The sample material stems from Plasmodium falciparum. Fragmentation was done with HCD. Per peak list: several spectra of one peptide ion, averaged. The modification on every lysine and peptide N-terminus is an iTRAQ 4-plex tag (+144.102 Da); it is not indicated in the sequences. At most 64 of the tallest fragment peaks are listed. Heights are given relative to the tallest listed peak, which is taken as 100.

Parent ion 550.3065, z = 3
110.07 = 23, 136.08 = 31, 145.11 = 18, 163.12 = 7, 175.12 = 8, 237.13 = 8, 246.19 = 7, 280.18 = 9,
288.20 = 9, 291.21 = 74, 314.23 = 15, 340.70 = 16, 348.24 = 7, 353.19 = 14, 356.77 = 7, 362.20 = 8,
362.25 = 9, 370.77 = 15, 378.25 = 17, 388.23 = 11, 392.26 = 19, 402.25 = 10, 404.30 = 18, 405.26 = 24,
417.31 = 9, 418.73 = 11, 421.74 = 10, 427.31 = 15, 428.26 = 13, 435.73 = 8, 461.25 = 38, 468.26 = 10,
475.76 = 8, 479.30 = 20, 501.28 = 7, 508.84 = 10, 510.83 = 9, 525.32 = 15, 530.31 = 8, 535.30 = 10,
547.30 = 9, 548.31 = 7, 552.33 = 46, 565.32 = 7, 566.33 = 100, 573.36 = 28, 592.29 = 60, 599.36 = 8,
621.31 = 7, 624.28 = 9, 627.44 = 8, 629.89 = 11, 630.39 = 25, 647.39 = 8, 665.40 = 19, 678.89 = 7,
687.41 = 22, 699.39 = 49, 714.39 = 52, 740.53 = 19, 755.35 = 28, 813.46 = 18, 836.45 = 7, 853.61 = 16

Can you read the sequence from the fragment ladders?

The precursor has m/z 550.3065 and charge 3+, which gives a neutral mass of 1647.898 Da.

From a start of water plus a proton (19.018), the y ions read from the C-terminal end:
y1 291.21: +272.19 = K(+144.10)
y2 405.26: +114.05 = N
y3 552.33: +147.07 = F
y4 699.39: +147.06 = F
y5 836.45: +137.06 = H
Interval from the last y ion to the full peptide (MH+): 812.45 = a stretch of undetermined residues

b ions read from the N-terminal end; the starting point is a proton (1.007):
b? 599.36: +598.35 = a stretch of undetermined residues
b? 714.39: +115.03 = D
b? 813.46: +99.07 = V

Together the steps give (598.35 Da)DVHFFNK, with each open stretch written as its mass.

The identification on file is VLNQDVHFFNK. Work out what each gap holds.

598.35 Da is (itraq4)-VLNQ, whose residues add up to 598.356.
Whole peptide: calculated 1647.898 Da, measured 1647.898.

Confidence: 99%
Fragment assignments:
110.07: immonium H
145.11: cleaved tag
291.21: y1
388.23: y2-NH3
405.26: y2
418.73: y5++
468.26: y6++
475.76: b7++
535.30: y3-NH3
552.33: y3
599.36: b4
699.39: y4
714.39: b5
813.46: b6
836.45: y5